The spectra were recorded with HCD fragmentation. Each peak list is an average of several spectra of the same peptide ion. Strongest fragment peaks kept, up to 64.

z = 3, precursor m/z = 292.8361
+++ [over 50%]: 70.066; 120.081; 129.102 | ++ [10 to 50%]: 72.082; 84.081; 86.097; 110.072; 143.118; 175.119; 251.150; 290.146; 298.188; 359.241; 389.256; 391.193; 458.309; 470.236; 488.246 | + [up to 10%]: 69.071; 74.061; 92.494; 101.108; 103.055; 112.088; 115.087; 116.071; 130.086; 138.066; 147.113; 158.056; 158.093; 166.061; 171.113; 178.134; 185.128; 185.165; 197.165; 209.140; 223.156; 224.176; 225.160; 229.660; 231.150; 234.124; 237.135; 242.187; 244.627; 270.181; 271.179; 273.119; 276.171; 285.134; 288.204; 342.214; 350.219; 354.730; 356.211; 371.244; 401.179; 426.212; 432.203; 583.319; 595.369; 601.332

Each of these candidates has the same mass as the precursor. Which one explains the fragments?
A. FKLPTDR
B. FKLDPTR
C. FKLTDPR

Answer: A
How many b and y ions match? 8 for A, 6 for B and 6 for C.

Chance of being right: 99%
Interpreted peaks: 70.07 -> P immonium, 74.06 -> T immonium, 84.08 -> K-NH3 immonium, 86.10 -> L/I immonium, 101.11 -> K immonium, 112.09 -> R-NH3 immonium, 120.08 -> F immonium, 158.09 -> y_1-NH3+, 175.12 -> y_1+, 242.19 -> int. KL, 244.63 -> y_4++, 273.12 -> y_2-NH3+, 276.17 -> b_2+, 290.15 -> y_2+, 356.21 -> y_6-H2O++, 371.24 -> b_3-H2O+, 389.26 -> b_3+, 391.19 -> y_3+, 470.24 -> y_4-H2O+, 488.25 -> y_4+, 583.32 -> y_5-H2O+, 601.33 -> y_5+